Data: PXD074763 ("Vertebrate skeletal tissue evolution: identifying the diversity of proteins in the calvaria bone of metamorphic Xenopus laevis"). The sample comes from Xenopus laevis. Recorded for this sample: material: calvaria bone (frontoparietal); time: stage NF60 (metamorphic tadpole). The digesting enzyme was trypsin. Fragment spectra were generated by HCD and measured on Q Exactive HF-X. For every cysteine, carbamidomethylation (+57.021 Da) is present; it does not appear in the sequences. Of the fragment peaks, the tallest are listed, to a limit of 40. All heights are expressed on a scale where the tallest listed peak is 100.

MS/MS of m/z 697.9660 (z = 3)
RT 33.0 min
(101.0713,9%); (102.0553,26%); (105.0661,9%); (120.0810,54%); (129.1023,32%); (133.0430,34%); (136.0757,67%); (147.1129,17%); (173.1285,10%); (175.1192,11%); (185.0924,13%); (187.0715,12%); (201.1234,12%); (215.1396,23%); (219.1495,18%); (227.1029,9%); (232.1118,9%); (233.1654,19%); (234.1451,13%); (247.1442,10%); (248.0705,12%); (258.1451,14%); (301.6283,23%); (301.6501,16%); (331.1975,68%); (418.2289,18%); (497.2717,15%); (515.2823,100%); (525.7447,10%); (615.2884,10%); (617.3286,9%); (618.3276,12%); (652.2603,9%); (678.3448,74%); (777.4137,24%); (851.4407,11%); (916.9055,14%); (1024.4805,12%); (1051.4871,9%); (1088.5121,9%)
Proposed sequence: VFCNMETGESCVYPSPSK (confident)
PTMs: only the fixed ones
Formula: C88H134N22O31S3
Calculated monoisotopic mass: 2090.8747 Da
Precursor error: +0.7 ppm
Matched intensity: 73%
Cleavages seen: 10 of 17
Precursor neutral mass: 2090.876 Da
Order taken from the database: V1-F2, C3-M5, E6-E9, S10-C11
Labelled peaks: 102.0553 = Imm-E, 120.0810 = Imm-F, 129.1023 = y1-18, 133.0430 = Imm-C(cam), 136.0757 = Imm-Y, 147.1129 = y1, 185.0924 = internal PS, 187.0715 = internal GE, 219.1495 = a2, 234.1451 = y2, 247.1442 = b2, 248.0705 = internal SC, 258.1451 = y5(2+), 331.1975 = y3, 418.2289 = y4, 497.2717 = y5-18, 515.2823 = y5, 652.2603 = b5, 678.3448 = y6, 777.4137 = y7, 1024.4805 = y9